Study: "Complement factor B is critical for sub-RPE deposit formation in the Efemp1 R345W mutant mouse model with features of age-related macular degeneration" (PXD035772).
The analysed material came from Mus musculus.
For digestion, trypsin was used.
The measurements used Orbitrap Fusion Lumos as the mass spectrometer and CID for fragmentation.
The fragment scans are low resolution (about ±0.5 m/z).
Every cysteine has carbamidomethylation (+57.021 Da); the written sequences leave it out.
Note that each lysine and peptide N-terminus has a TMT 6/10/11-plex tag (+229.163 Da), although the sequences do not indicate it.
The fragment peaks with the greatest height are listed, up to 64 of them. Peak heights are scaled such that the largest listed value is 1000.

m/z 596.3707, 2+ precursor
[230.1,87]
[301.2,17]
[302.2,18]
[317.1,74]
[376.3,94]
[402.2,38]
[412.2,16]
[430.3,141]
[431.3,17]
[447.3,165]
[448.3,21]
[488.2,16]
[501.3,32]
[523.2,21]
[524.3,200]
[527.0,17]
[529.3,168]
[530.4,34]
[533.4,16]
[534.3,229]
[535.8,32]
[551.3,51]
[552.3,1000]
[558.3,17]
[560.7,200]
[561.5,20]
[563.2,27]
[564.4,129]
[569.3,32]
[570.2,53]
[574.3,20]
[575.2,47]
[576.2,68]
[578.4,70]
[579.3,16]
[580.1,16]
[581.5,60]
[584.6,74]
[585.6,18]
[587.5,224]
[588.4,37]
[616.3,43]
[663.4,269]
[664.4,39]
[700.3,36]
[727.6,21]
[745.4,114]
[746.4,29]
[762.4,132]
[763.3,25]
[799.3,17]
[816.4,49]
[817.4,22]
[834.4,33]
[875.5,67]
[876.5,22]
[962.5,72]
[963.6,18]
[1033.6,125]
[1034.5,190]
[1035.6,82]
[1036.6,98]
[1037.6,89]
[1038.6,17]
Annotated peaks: 376.3: y1 +K; 447.3: y2 +A; 576.2: y3 +E; 663.4: y4 +S; 762.4: y5 +V; 875.5: y6 +L; 317.1: b1 +S; 430.3: b2 +L; 529.3: b3 +V; 616.3: b4 +S; 745.4: b5 +E; 816.4: b6 +A; 412.2: b2-18; 402.2: a2; 501.3: a3; 587.5: p-18^2; 431.3: b2+i; 448.3: y2+i; 530.4: b3+i; 664.4: y4+i; 746.4: b5+i; 763.3: y5+i; 817.4: b6+i; 876.5: y6+i
Likeliest peptide: SLVSEAK (confidence 99%)
Modifications: only the fixed ones
Elemental formula: C47[13C]8H96N10[15N]2O16
Share of listed intensity explained: 36%
Protein match: Ladinin-1 (Lad1, P57016)
Taxon: Mus musculus
Measured neutral mass: 1190.727 Da
Residues whose order the peaks leave open: none